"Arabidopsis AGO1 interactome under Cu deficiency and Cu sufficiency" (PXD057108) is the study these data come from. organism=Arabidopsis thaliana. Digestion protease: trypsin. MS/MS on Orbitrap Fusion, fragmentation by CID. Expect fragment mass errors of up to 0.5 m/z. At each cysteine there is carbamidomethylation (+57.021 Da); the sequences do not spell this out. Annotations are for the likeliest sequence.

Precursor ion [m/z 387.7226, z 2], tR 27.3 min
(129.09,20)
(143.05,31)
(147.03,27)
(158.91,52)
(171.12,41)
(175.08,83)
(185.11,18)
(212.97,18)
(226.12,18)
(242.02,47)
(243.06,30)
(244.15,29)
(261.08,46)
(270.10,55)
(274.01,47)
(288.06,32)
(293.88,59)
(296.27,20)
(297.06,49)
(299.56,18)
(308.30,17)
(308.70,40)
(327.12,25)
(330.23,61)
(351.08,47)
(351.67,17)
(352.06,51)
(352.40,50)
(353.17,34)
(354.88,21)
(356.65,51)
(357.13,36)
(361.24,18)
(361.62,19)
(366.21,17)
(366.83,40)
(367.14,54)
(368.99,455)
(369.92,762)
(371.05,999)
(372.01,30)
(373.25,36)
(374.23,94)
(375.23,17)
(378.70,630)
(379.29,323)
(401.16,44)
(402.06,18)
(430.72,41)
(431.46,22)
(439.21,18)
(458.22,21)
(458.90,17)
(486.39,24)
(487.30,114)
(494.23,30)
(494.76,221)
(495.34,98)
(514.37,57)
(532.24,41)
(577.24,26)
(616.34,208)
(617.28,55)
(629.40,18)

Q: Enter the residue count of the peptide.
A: Its length is 7 residues.

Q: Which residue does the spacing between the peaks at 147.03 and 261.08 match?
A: The match is asparagine (N): gap 114.05, residue mass 114.04.

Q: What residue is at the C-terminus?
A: K = lysine.

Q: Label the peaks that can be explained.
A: 129.09 (y1-H2O); 147.03 (y1); 261.08 (y2); 270.10 (b3-H2O); 288.06 (b3); 374.23 (y3); 375.23 (y3 isotope); 378.70 (parent-H2O²⁺); 401.16 (b4); 487.30 (y4); 514.37 (b5); 616.34 (y5); 617.28 (y5 isotope)

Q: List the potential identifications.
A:
1. GTEILNK: probable

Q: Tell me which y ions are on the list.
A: y1, y2, y3, y4 and y5.

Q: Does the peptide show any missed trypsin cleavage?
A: None present.